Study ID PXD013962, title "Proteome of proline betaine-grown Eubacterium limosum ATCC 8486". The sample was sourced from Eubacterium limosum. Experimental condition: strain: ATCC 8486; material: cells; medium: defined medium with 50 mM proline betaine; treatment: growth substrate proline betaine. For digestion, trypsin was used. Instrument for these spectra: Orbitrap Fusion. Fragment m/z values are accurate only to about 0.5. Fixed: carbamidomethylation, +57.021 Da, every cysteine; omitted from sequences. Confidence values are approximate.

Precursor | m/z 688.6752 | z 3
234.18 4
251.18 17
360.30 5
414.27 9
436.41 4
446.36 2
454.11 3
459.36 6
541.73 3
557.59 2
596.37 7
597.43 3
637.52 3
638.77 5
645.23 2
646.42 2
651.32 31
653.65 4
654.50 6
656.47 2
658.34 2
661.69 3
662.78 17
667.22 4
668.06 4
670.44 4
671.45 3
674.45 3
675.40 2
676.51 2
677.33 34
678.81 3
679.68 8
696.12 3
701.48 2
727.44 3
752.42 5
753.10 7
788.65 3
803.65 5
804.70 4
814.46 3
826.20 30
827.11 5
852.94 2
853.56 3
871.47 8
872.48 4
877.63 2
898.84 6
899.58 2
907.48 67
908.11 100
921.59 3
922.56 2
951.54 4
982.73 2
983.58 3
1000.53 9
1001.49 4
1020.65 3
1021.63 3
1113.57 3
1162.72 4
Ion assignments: b2 at 251.18 | y3 at 360.30 | b3 at 414.27 | y8^2+ at 436.41 | y4 at 459.36 | y5 at 596.37 | y16^3+ at 651.32 | b5 at 674.45 | y6 at 727.44 | y13^2+ at 752.42 | y7 at 814.46 | y14^2+ at 826.20 | b14^2+ at 852.94 | y8 at 871.47 | y15^2+ at 907.48 | b7 at 951.54 | y9 at 1000.53 | y9 13C at 1001.49 | y10 at 1113.57
Interpretation: LHYFLNYIEGSMHVGQR 0.99
Error: -0.5 ppm
Explained intensity: 43%
Cleavages seen: 13 of 16
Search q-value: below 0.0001